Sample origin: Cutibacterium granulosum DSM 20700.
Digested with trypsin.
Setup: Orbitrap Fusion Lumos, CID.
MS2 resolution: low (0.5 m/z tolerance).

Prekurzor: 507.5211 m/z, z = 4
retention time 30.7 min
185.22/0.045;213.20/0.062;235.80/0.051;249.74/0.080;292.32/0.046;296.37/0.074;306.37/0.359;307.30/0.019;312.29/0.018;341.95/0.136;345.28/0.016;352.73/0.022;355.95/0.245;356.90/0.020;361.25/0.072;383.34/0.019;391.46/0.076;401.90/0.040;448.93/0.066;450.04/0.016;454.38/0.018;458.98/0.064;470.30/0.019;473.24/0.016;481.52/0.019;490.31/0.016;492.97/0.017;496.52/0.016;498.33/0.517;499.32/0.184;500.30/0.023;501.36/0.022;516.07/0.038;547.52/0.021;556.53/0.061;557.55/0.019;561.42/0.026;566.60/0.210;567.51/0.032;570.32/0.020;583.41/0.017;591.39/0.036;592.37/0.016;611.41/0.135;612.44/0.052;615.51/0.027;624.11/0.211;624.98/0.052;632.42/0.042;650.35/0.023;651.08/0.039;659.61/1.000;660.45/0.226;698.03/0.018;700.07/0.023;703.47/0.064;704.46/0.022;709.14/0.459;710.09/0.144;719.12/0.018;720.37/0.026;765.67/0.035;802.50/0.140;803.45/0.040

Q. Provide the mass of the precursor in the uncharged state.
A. 2026.055 Da; that is (m/z − 1.00728) times 4.

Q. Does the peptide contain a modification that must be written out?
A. Modifications to report: none.

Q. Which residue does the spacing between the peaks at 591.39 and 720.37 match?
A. The residue matching the gap of 128.98 is glutamate (E), residue mass 129.04.

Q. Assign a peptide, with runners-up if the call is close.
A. RFGHLVADTNPVEYRPR
Confidence: confident

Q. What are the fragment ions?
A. 249.74 -> b4^2 | 306.37 -> b5^2 | 355.95 -> b6^2 | 361.25 -> b3 | 448.93 -> b8^2 | 498.33 -> b4 | 516.07 -> y8^2 | 566.60 -> y9^2 | 591.39 -> y4 | 592.37 -> y4 13C | 611.41 -> b5 | 612.44 -> b5 13C | 624.11 -> y10^2 | 659.61 -> y11^2 | 709.14 -> y12^2 | 720.37 -> y5 | 765.67 -> y13^2 | 802.50 -> y6-NH3 | 803.45 -> y6-NH3 13C

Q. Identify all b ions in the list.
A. b3, b4, b5, b6 and b8.

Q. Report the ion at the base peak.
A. At m/z 659.61: y11^2, corresponding to the last 11 residues (ADTNPVEYRPR), charge 2+.

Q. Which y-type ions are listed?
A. y4, y5, y8, y9, y10, y11, y12 and y13.